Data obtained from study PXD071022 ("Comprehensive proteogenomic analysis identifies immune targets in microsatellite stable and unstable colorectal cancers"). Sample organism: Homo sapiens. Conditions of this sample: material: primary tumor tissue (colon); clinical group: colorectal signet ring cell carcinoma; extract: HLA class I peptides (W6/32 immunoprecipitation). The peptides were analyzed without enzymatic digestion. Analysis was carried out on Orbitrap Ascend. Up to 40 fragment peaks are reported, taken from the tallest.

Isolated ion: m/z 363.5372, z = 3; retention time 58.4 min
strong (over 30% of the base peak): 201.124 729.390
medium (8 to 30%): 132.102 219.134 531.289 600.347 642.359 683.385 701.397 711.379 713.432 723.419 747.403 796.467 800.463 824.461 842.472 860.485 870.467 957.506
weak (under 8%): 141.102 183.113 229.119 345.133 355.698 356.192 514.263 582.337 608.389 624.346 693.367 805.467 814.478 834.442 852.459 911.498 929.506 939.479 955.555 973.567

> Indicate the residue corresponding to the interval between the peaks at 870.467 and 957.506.
Gap: 87.039 | Match: serine (S) | Residue mass: 87.032

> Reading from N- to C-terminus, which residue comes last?
Leucine or isoleucine [L/I].

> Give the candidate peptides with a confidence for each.
DLERKVESL - high, 99%

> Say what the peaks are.
- a2, 201.124
- y7, 860.485
- y7-H2O, 842.472
- b6-H2O, 723.419
- b5, 642.359
- y1, 132.102
- y6-H2O, 713.432
- y2, 219.134
- b8, 957.506
- b7, 870.467
- b4, 514.263
- y8, 973.567
- b2, 229.119
- b7-H2O, 852.459
- b5-H2O, 624.346
- y8-H2O, 955.555
- a8, 929.506

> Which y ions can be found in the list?
y1, y2, y7 and y8.

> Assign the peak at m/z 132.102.
That's y1 at m/z 132.102, in other words the last residue (L), charge 1+.

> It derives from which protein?
Vimentin (VIM, P08670), residues 219 to 227.

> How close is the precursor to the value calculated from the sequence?
The computed m/z is 363.5364; the error is therefore +2.2 ppm.